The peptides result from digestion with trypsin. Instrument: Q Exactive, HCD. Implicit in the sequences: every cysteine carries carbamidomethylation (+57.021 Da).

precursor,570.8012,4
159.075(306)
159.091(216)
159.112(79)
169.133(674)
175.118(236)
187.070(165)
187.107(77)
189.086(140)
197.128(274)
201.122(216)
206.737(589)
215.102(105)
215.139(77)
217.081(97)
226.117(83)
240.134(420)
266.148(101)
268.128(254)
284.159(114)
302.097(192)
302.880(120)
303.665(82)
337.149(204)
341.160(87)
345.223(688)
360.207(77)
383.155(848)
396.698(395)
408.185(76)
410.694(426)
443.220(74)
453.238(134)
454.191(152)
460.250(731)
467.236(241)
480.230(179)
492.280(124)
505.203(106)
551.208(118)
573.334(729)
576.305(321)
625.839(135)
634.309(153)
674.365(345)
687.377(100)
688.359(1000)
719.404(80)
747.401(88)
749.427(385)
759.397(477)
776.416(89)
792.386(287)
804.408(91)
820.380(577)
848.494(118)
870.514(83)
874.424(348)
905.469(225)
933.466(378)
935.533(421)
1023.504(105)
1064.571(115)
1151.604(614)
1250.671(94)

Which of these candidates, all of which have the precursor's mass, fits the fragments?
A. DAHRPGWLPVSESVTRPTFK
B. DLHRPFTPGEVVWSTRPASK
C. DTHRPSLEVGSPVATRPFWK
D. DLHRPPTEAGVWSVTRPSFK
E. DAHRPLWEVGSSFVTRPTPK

Result: A, DAHRPGWLPVSESVTRPTFK.

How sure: 99%
Peak identities:
* 492.280 = y4
* 749.427 = y6 +TR
* 848.494 = y7 +V
* 935.533 = y8 +S
* 1064.571 = y9 +E
* 1151.604 = y10 +S
* 576.305 = y10^2
* 1250.671 = y11 +V
* 625.839 = y11^2
* 674.365 = y12^2 +P
* 187.070 = b2 +DA
* 480.230 = b4 +HR
* 634.309 = b6 +PG
* 820.380 = b7 +W
* 410.694 = b7^2
* 933.466 = b8 +L
* 467.236 = b8^2
* 159.075 = a2
* 792.386 = a7
* 905.469 = a8
* 266.148 = int. PVS-18
* 284.159 = int. PVS
* 341.160 = int. PGW
* 159.091 = imm(W)